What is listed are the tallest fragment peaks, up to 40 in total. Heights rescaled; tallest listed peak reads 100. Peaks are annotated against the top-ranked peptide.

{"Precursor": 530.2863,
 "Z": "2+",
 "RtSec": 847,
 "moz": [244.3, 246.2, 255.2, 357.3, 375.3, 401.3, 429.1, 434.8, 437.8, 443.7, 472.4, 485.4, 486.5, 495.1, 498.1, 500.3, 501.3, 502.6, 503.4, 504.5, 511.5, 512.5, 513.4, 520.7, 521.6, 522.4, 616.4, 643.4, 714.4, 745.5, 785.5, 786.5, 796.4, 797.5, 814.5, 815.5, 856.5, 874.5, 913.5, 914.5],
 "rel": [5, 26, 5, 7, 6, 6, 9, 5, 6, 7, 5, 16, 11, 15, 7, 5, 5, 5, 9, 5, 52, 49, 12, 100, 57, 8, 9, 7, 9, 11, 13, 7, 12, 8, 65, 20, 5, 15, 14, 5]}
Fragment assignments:
* 246.2 = y2 +VK
* 375.3 = y3 +E
* 503.4 = y4 +K
* 616.4 = y5 +L
* 745.5 = y6 +E
* 874.5 = y7 +E
* 437.8 = y7++
* 495.1 = y8++ +N
* 814.5 = b7
* 913.5 = b8 +V
* 357.3 = y3-H2O
* 485.4 = y4-H2O
* 856.5 = y7-H2O
* 796.4 = b7-H2O
* 815.5 = b7 isotope
* 914.5 = b8 isotope
Best candidate: ANEELKEVK (99%)
Error: -2.6 ppm
Taxon: Bacteroides thetaiotaomicron

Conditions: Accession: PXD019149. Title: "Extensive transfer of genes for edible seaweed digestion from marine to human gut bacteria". The sample was obtained from Bacteroides thetaiotaomicron. Experimental condition: strain: 3731. Proteolytic enzyme: trypsin. The peptide ions were fragmented by CID; the mass spectrometer was LTQ Orbitrap Classic. MS2 resolution: low (0.5 m/z tolerance).